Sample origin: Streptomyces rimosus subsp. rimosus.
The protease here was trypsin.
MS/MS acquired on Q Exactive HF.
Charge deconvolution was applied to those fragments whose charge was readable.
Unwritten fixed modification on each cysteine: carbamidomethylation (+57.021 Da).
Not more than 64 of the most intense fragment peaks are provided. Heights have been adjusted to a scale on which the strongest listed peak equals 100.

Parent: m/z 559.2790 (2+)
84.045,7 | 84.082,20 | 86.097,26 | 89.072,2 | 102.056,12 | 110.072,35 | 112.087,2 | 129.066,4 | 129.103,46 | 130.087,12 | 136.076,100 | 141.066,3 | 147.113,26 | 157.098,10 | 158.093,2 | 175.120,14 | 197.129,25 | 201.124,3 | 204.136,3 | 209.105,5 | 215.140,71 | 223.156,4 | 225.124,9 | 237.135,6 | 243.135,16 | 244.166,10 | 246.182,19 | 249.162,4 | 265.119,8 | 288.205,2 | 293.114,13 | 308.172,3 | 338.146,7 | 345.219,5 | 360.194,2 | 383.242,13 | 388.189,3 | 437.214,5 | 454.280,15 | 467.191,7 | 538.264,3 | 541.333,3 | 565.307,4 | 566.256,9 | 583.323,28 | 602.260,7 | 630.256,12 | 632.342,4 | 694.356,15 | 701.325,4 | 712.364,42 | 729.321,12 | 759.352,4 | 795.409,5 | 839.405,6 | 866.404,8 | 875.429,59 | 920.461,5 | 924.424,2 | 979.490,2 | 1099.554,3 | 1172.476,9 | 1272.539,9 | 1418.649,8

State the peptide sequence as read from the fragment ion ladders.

Precursor m/z = 559.2790, charge = 2+, neutral mass = 1116.543 Da.

y series from the C-terminal end, starting value H2O + H+ (19.018):
y1 147.113: +128.095 = K
y2 246.182: +99.069 = V
y3 383.242: +137.060 = H
y4 454.280: +71.038 = A
y5 583.323: +129.043 = E
y6 712.364: +129.041 = E
y7 875.429: +163.065 = Y
Mass difference, last y ion to MH+: 242.12 = a gap that fits E + L/I, or K + N (order open)

From these steps alone: (242.12 Da)YEEAHVK.

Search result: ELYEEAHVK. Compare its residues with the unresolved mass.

242.12: EL, 242.127 by calculation
Whole peptide: calculated 1116.545 Da, measured 1116.543.

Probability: 0.99
Annotation:
immonium E-H2O 84.045
immonium K-NH3 84.082
immonium L/I 86.097
a1 102.056
immonium H 110.072
y1-H2O 129.103
y1-NH3 130.087
immonium Y 136.076
y1 147.113
internal AH 209.105
a2 215.140
b2-H2O 225.124
internal HV 237.135
b2 243.135
y2 246.182
internal YE-CO 265.119
internal YE 293.114
internal AHV 308.172
internal EAH 338.146
y3 383.242
b3-H2O 388.189
internal EAHV 437.214
y4 454.280
internal EEAH 467.191
y5-H2O 565.307
y5 583.323
y6-H2O 694.356
y6 712.364
y7 875.429